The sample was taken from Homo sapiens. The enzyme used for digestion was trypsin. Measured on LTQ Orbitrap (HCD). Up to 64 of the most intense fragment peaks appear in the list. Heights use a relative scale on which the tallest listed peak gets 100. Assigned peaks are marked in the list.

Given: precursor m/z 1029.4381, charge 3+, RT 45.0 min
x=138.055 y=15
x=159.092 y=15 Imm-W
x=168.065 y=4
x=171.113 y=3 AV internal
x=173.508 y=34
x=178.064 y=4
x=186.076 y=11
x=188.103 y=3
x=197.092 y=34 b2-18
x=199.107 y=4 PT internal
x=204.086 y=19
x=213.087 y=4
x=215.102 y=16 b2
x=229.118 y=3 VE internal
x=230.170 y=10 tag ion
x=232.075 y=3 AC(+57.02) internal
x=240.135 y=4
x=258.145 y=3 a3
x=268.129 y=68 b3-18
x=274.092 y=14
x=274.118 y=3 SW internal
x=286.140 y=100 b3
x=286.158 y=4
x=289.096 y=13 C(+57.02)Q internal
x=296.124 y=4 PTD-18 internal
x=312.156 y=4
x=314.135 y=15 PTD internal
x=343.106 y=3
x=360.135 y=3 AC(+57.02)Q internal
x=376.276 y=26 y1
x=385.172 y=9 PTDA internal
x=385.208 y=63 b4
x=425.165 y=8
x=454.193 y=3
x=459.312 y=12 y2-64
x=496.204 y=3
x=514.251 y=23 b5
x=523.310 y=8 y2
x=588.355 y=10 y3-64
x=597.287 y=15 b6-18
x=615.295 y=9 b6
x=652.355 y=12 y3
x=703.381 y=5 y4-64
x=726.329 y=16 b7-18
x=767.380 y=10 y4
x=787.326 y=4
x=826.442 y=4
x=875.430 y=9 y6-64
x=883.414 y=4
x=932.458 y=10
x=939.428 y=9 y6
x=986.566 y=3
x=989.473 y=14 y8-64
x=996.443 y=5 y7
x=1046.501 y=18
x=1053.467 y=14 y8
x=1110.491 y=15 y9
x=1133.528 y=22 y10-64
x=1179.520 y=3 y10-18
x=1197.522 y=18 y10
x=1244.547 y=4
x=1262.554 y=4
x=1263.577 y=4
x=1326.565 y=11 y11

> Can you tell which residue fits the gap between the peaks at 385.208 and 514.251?
The peaks are 129.043 apart, matching glutamate (E) with residue mass 129.043.

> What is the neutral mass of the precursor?
Subtract 1.00728 from the m/z and multiply the result by 3: 3085.292 Da.

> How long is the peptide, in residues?
Residues: 27.

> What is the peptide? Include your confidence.
(+42.01)-ATAVETEAC(+57.02)QPTDASWESGGGGDDEM(+15.99)K(+229.16)
Confidence in the match: confident

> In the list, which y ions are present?
y1, y2, y3, y4, y6, y7, y8, y9, y10 and y11.